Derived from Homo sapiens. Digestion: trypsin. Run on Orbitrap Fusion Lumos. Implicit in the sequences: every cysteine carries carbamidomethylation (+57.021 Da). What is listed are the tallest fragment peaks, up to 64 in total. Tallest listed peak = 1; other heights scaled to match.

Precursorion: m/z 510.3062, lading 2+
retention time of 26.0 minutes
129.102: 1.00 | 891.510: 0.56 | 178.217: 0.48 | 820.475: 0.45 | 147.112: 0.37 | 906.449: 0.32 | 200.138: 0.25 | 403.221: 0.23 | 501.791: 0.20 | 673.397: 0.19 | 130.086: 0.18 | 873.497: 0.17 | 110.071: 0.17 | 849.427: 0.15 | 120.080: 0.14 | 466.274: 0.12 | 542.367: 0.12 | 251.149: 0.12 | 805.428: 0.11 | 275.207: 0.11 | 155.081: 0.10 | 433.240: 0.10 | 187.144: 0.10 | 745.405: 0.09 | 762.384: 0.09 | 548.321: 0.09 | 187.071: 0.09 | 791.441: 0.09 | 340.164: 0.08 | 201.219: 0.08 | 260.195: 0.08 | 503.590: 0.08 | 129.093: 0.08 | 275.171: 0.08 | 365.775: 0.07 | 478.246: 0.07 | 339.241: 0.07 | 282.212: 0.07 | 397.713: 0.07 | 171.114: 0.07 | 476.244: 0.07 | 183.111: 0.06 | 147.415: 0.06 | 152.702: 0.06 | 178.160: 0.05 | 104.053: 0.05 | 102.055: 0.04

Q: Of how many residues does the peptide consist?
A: Peptide length = 9 residues.

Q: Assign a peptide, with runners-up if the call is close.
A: KAFMGPLKK, confident

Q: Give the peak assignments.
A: imm(M) (104.053), imm(F) (120.080), y1-H2O (129.102), y1-NH3 (130.086), y1 (147.112), internal-GP (155.081), b2-NH3 (183.111), b2 (200.138), y2 (275.207), internal-PLK (339.241), b4 (478.246), precursor-NH3 2+ (501.791), y5 (542.367), b7 (745.405), y7 (820.475), b8 (873.497), y8 (891.510)